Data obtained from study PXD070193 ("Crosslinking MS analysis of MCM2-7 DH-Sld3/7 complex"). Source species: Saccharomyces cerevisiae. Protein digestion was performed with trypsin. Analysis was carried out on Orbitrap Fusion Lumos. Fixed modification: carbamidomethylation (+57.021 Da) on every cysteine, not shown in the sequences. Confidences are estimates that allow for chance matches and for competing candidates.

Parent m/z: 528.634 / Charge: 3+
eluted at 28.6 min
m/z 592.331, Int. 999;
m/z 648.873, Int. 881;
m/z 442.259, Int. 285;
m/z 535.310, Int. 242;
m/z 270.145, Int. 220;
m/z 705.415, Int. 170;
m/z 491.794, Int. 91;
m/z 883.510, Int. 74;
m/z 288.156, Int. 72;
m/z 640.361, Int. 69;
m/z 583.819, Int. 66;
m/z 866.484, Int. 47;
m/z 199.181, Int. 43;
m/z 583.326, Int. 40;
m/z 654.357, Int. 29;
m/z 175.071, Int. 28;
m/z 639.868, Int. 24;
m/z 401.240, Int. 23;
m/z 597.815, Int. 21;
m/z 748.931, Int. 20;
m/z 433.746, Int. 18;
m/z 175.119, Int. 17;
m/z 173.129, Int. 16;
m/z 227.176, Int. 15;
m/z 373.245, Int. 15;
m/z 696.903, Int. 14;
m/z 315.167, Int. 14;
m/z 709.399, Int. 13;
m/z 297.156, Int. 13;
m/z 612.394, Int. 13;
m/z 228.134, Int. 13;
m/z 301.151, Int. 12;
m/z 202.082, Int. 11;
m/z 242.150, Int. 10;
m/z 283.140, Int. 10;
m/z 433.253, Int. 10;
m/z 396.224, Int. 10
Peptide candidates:
- SSIINSVPSSPALRR, probability 99%
Calculated monoisotopic mass: 1582.8791 Da
Bond coverage: 9 of 14
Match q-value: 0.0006
Source protein: DNA replication regulator SLD3 (SLD3, P53135)
Precursor neutral mass: 1582.880 Da
Ion assignments: 592.331: y11++, 648.873: y12++, 442.259: y8++, 535.310: y10++, 270.145: b3-H2O, 705.415: y13++, 491.794: y9++, 883.510: y8, 288.156: b3, 640.361: y12-NH3++, 583.819: y11-NH3++, 866.484: y8-NH3, 199.181: int. II-CO, 583.326: y11-H2O++, 175.071: b2, 639.868: y12-H2O++, 401.240: b4, 748.931: y14++, 433.746: y8-NH3++, 175.119: y1, 227.176: int. II, 373.245: a4, 696.903: y13-NH3++, 315.167: int. INS, 297.156: int. INS-H2O, 612.394: y5, 228.134: int. IN, 301.151: int. NSV, 202.082: int. NS, 283.140: int. NSV-H2O, 433.253: y8-H2O++